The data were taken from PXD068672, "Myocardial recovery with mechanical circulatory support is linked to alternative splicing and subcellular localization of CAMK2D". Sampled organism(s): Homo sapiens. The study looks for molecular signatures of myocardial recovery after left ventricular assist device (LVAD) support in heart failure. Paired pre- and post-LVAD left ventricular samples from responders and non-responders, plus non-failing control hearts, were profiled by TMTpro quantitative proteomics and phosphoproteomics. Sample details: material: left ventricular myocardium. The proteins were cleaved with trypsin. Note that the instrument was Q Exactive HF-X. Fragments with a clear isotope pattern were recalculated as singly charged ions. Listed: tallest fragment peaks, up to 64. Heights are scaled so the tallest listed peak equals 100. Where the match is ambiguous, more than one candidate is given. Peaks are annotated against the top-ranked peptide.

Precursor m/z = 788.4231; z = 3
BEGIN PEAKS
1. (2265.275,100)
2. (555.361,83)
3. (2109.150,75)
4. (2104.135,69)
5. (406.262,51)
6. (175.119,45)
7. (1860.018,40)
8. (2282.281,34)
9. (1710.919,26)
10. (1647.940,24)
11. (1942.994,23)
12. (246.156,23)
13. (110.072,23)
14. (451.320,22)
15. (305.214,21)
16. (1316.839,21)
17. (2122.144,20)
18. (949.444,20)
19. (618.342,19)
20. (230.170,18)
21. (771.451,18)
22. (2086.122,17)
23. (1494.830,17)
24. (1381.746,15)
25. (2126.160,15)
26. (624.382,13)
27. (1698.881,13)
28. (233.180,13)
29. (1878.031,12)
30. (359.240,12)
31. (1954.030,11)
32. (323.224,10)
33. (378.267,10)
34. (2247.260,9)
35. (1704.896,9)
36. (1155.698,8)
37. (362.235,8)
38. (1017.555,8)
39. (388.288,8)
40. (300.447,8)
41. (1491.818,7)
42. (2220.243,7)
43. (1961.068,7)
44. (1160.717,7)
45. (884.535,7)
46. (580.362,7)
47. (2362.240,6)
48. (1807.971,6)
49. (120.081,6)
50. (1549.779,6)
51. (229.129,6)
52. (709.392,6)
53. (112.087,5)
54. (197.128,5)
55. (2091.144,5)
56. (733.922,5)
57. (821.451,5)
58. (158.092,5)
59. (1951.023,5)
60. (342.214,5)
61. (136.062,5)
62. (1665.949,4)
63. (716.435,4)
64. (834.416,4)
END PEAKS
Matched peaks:
y1: 175.119
y2: 246.156
y3: 359.240
y5: 555.361
b1: 406.262
b3: 618.342
b5: 834.416
b6: 949.444
b7: 1381.746
b8: 1494.830
b9 2+: 821.451
y1-NH3: 158.092
y2-NH3: 229.129
y3-NH3: 342.214
y6-H3PO4: 624.382
y7-H3PO4: 771.451
y8-H3PO4: 884.535
y9-H3PO4: 1316.839
y10-H3PO4 2+: 716.435
y12-H3PO4: 1647.940
y14-H3PO4: 1860.018
b10-H3PO4: 1710.919
b11-H3PO4: 1807.971
a1: 378.267
internal-PV: 197.128
imm(R-NH3): 112.087
imm(F): 120.081
cleaved tag: 305.214
Rank 1: [+304.2071]-TPDSEDK[+304.2071]LFS[+79.9663]PVIAR
Estimated probability: 99%
Mods: a TMTpro tag on the N-terminus, a TMTpro tag on K7 and phosphorylation on S10
Chemical formula: C90[13C]14H170N21[15N]4O34P
Calculated mass: 2362.2431 Da
Bonds covered: 11 of 14
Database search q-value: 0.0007
Source protein: DENN domain-containing protein 4C (DENND4C, Q5VZ89)
Organism: Homo sapiens
Neutral mass: 2362.247 Da